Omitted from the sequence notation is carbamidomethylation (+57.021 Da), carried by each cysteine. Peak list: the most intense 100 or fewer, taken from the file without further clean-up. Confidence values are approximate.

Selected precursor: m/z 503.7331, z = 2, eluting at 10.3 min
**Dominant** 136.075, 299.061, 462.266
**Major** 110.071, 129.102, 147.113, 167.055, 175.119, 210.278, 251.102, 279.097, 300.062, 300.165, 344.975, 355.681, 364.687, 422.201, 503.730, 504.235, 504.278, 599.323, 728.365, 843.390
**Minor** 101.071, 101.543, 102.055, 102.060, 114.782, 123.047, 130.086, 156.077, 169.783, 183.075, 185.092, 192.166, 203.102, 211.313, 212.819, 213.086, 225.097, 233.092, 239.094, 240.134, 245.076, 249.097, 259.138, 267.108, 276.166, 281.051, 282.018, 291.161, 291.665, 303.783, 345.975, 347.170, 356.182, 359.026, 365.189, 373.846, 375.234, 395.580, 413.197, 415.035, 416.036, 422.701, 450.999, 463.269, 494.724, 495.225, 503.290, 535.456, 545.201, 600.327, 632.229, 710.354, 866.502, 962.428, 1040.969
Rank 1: YDEHSVTR
Reliability: firm
Competing matches: none found
Modified residues: none | Error: +0.1 ppm | Bonds covered: 7 of 7 | Observed mass: 1005.452 Da | Residues whose order the peaks leave open: none
Identified fragments:
y4 462.266
imm. Y 136.075
parent^2+ 503.730
y5^2+ 300.165
y5 599.323
parent^2+ 13C 504.235
imm. H 110.071
y7 843.390
y7^2+ 422.201
y6-18^2+ 355.681
y6 728.365
y1 175.119
a2 251.102
y6^2+ 364.687
b2 279.097
imm. E 102.055
parent-18^2+ 494.724
internal-EH-18 249.097
y3 375.234
y2 276.166
internal-EH 267.108
y5 13C 600.327
y4 13C 463.269
b4 545.201
y2-17 259.138
y5-18^2+ 291.161
b5 632.229
y6^2+ 13C 365.189
y6-18 710.354
y7^2+ 13C 422.701
parent-18^2+ 13C 495.225
y6-18^2+ 13C 356.182
y7-18^2+ 413.197
internal-DE 245.076
internal-HS 225.097

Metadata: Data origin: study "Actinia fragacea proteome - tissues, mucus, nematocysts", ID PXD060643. The sample under study is from Actinia fragacea. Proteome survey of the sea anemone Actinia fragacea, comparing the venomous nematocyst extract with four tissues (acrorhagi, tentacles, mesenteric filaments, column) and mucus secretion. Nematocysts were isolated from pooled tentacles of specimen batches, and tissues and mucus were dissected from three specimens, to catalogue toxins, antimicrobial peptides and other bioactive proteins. Experimental condition: extract: SDT buffer protein extract, trypsin digest. Digestion enzyme: trypsin. Acquired on Q Exactive HF with HCD.